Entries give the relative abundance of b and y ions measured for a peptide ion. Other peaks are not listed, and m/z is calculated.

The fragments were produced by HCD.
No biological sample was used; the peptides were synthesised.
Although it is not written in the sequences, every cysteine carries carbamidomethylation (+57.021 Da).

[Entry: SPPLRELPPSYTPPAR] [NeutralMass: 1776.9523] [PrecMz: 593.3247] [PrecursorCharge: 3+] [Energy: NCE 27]
        Mass    Abundance   assignment
     175.119            7           y1
     185.092           25           b2
     220.634           11        y4 2+
     271.158            6        y5 2+
     282.145            7           b3
     343.209            8           y3
     397.232           27        b7 2+
     440.262           62           y4
     444.732            4        y8 2+
     445.758           50        b8 2+
     493.259          100        y9 2+
     494.285           10        b9 2+
     537.801            8       b10 2+
     541.309           30           y5
     619.332           10       b11 2+
     669.856           12       b12 2+
     680.373           11           b6
     692.373            8       y12 2+
     704.373           23           y6
     791.405           29           y7
     793.457           92           b7
     797.441           91       y14 2+
     888.457           59           y8
     890.509            4           b8
     985.510           11           y9
    1074.594            9          b10
    1237.658            4          b11
    1338.705            5          b12
$$$$

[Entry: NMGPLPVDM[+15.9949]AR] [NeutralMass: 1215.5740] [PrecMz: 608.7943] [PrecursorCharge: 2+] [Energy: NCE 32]
        Mass    Abundance   assignment
     175.119            2           y1
     246.091           35           b2
     246.156            1           y2
     303.112           11           b3
     352.673           34        y6 2+
     393.191            7           y3
     400.165            2           b4
     409.215            2        y7 2+
     457.742            5        y8 2+
     486.253            5        y9 2+
     508.218            6           y4
     513.249            2           b5
     607.287            5           y5
     704.340          100           y6
     817.424            6           y7
     914.476           26           y8
     971.498           36           y9
$$$$

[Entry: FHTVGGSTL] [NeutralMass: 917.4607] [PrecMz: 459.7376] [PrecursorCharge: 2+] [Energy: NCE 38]
        Mass    Abundance   assignment
     132.102           51           y1
     233.150           17           y2
     285.135          100           b2
     386.182           37           b3
     485.251            4           b4
     542.272            4           b5
     599.294            6           b6
     686.326            2           b7
     787.373            2           b8
$$$$

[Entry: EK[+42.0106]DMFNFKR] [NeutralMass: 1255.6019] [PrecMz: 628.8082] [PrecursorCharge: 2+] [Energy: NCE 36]
        Mass    Abundance   assignment
     175.119           49           y1
     300.155           12           b2
     303.214           16           y2
     415.182           11           b3
     421.721            2        y6 2+
     450.282           18           y3
     479.234            4        y7 2+
     564.325           42           y4
     711.394           61           y5
     842.434           48           y6
     957.461          100           y7
$$$$

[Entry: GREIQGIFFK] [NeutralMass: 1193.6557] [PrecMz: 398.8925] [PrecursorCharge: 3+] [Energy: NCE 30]
        Mass    Abundance   assignment
     147.113           53           y1
     172.090            3        b3 2+
     214.130           26           b2
     221.128            6        y3 2+
     277.670            3        y4 2+
     292.661            2        b5 2+
     294.181           86           y2
     321.172            2        b6 2+
     343.172          100           b3
     441.250           93           y3
     456.257           86           b4
     554.334            8           y4
     584.315           14           b5
     611.355           79           y5
     641.337           49           b6
     739.414            4           y6
     754.421            3           b7
$$$$

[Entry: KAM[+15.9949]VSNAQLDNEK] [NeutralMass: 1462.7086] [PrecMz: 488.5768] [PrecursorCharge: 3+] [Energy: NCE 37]
        Mass    Abundance   assignment
     147.113           40           y1
     200.139            8           b2
     267.141            7        b5 2+
     276.155           25           y2
     324.163           16        b6 2+
     347.175            7           b3
     390.198           60           y3
     505.225           92           y4
     618.309          100           y5
     647.318           23           b6
     718.355            5           b7
     746.368           21           y6
     817.405           27           y7
     846.414            5           b8
$$$$

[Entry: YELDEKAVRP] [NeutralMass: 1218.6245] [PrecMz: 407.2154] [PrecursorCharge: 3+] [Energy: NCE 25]
        Mass    Abundance   assignment
     272.172            9           y2
     285.690            6        y5 2+
     293.113           33           b2
     350.211           32        y6 2+
     371.240           12           y3
     406.197            2           b3
     407.725           25        y7 2+
     442.277           40           y4
     464.267          100        y8 2+
     521.224            6           b4
     528.788           84        y9 2+
     570.372            8           y5
     699.415            5           y6
     814.442            5           y7
$$$$

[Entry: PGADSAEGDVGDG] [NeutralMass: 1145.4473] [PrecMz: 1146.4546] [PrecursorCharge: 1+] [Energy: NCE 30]
        Mass    Abundance   assignment
     155.081            6           b2
     226.119           15           b3
     341.146           73           b4
     347.156            3           y4
     428.178           16           b5
     499.215           15           b6
     519.205            2           y6
     628.257           35           b7
     648.247            6           y7
     685.279           12           b8
     719.284            4           y8
     800.306          100           b9
     806.316            2           y9
     899.374           21          b10
     956.396            5          b11
    1071.422           18          b12
$$$$

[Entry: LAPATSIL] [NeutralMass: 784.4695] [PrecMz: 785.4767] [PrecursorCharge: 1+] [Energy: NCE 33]
        Mass    Abundance   assignment
     185.128            6           b2
     245.186           12           y2
     282.181           16           b3
     332.218            2           y3
     353.218           12           b4
     433.266            8           y4
     454.266           11           b5
     504.303            2           y5
     541.298           17           b6
     601.356          100           y6
     654.382            6           b7
     672.393            4           y7
$$$$